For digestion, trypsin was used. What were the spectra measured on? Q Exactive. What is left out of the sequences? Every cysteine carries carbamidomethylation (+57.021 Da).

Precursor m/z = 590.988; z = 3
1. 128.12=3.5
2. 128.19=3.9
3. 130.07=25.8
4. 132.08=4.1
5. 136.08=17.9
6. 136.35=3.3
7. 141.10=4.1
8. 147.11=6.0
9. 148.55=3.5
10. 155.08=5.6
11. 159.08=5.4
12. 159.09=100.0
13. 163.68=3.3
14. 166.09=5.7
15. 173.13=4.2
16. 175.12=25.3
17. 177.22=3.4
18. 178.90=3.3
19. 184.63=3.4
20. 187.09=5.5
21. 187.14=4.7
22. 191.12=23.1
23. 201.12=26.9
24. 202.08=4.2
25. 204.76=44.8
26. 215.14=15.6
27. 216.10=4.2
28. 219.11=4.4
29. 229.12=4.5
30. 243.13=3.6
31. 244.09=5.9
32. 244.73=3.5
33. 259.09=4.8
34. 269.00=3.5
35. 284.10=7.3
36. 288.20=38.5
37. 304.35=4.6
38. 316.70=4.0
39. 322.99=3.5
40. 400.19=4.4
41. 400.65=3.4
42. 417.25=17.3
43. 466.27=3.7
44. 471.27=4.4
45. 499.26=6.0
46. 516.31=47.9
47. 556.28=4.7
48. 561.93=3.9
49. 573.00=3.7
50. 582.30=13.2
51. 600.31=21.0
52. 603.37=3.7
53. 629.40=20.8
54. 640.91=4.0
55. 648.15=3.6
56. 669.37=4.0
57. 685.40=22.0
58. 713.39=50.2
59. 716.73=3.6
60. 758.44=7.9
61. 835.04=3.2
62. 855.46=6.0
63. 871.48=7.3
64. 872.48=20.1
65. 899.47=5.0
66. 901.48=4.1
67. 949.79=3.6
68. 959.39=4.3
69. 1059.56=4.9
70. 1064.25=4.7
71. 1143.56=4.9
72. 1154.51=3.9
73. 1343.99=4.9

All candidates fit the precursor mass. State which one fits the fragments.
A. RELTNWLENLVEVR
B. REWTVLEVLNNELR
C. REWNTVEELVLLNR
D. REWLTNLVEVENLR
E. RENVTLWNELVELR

Option E. Compare the matched b and y ions: 1 for A, 3 for B, 1 for C, 2 for D and 12 for E.

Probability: 99%
Fragment ions: 175.12 is y1; 288.20 is y2; 417.25 is y3; 516.31 is y4; 629.40 is y5; 758.44 is y6; 872.48 is y7; 400.19 is b3; 499.26 is b4; 600.31 is b5; 713.39 is b6; 899.47 is b7; 855.46 is y7-NH3; 582.30 is b5-H2O; 471.27 is a4; 685.40 is a6; 871.48 is a7; 173.13 is int. VT-CO; 187.14 is int. TL-CO; 201.12 is int. VT; 215.14 is int. TL; 216.10 is int. EN-CO; 229.12 is int. VE; 243.13 is int. EL; 244.09 is int. EN; 159.09 is imm(W)